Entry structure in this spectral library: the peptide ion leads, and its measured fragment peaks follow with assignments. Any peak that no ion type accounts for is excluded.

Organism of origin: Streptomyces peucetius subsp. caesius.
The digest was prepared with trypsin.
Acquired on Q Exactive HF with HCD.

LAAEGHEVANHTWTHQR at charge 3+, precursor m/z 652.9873
157.1336 67 a2
158.0919 21 y1-NH3
175.1192 84 y1
185.1288 65 b2
201.0876 24 internal AE
256.1686 24 b3
267.1087 19 internal HE
324.1316 31 internal EGH
440.2392 32 y3
541.2829 54 y4
727.3653 100 y5
786.8721 21 y13²⁺
828.4028 73 y6
992.4890 19 b10
1150.5610 27 y9
Confidence: 99%